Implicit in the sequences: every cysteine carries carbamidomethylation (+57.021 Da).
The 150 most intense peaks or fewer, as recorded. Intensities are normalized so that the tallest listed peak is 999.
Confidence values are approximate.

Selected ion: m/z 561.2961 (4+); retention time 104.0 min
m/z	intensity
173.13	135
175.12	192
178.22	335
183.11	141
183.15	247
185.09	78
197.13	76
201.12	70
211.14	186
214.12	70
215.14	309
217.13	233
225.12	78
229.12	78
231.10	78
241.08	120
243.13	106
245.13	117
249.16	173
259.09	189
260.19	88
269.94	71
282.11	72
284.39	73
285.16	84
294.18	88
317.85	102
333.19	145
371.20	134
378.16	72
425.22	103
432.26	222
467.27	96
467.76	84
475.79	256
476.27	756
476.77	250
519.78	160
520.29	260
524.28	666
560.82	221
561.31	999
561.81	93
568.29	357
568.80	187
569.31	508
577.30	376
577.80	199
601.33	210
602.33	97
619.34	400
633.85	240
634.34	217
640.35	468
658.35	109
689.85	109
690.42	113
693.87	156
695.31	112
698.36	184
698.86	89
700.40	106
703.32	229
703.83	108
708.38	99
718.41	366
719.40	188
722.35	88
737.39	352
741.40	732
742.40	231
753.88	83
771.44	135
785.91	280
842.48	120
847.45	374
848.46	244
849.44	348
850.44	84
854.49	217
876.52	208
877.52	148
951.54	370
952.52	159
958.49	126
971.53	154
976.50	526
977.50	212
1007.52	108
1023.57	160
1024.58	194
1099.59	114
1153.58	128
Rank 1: KLFETVEELS(+27.99)SPLTAHVTGR
Posterior probability: 0.75
Close rivals: KLFETVEELSS(+27.99)PLTAHVTGR (confidence 0.15)
The site of the modification is ambiguous.
Source protein: Retinoid isomerohydrolase (RPE65, Q16518)
Residues: 14-33
Species: Homo sapiens
Observed mass: 2241.155 Da
Matched peaks (first sequence):
* 175.12 = y(1)
* 333.19 = y(3)
* 432.26 = y(4)
* 569.31 = y(5)
* 285.16 = y(5)(2+)
* 640.35 = y(6)
* 214.12 = y(6)(3+)
* 741.40 = y(7)
* 371.20 = y(7)(2+)
* 854.49 = y(8)
* 951.54 = y(9)
* 476.27 = y(9)(2+)
* 317.85 = y(9)(3+)
* 519.78 = y(10)(2+)
* 1153.58 = y(11)
* 577.30 = y(11)(2+)
* 633.85 = y(12)(2+)
* 698.36 = y(13)(2+)
* 619.34 = b(5)
* 718.41 = b(6)
* 847.45 = b(7)
* 976.50 = b(8)
* 467.27 = y(9)-H2O(2+)
* 467.76 = y(9)-NH3(2+)
* 568.29 = y(11)-H2O(2+)
* 689.85 = y(13)-NH3(2+)
* 753.88 = y(14)-H2O(2+)
* 601.33 = b(5)-H2O
* 700.40 = b(6)-H2O
* 958.49 = b(8)-H2O
* 173.13 = int(TV-CO)
* 183.11 = int(TV-H2O)
* 183.15 = int(PL-CO)
* 185.09 = int(SP)
* 197.13 = int(LT-H2O)
* 201.12 = int(TV)
* 211.14 = int(PL)
* 215.14 = int(LT)
* 225.12 = int(EL-H2O)
* 229.12 = int(VE)
* 231.10 = int(ET)
* 241.08 = int(EE-H2O)
* 243.13 = int(EL)
* 259.09 = int(EE)
* 378.16 = int(FET)
* 520.29 = int(PLTAH)
* 476.77 = y(9)(2+) M+1
* 568.80 = y(11)-H2O(2+) M+1
* 577.80 = y(11)(2+) M+1
* 634.34 = y(12)(2+) M+1
* 698.86 = y(13)(2+) M+1
* 742.40 = y(7) M+1
* 848.46 = b(7) M+1
* 977.50 = b(8) M+1

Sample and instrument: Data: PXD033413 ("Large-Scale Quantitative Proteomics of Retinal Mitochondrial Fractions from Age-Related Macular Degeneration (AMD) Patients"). The analysed material came from Homo sapiens. The protease used was trypsin. MS/MS acquired on Orbitrap Fusion Lumos.